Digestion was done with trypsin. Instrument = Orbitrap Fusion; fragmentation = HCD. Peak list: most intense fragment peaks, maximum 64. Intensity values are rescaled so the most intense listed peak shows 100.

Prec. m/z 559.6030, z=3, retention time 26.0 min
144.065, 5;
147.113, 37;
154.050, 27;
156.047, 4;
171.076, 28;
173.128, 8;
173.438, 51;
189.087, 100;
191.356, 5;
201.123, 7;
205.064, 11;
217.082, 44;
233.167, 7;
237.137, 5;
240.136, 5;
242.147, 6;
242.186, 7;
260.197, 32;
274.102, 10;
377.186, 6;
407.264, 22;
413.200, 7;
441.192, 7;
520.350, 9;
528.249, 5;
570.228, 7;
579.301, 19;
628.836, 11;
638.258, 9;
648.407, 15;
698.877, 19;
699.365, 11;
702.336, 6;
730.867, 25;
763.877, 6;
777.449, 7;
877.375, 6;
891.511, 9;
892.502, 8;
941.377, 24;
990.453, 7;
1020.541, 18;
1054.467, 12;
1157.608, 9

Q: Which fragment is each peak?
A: 147.113 y1, 189.087 a2, 205.064 int GM(ox), 217.082 b2, 242.186 y2-H2O, 260.197 y2, 274.102 b3, 407.264 y3, 441.192 int GM(ox)VH, 520.350 y4, 570.228 b11-H2O²⁺, 579.301 y10²⁺, 628.836 y11²⁺, 648.407 y6, 730.867 y13²⁺, 777.449 y7, 1020.541 y9, 1157.608 y10

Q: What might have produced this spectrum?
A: SEGM(ox)VHENEGALFLK (high, 99%)

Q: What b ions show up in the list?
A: b2 and b3.

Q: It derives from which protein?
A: Molybdopterin molybdenumtransferase (CD630_20690, Q188D6), residues 59 to 73.

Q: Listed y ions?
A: y1, y2, y3, y4, y6, y7, y9, y10, y11 and y13.

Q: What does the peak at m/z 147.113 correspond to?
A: The ion y1 gives the peak at m/z 147.113; it corresponds to the last residue (K), charge 1+.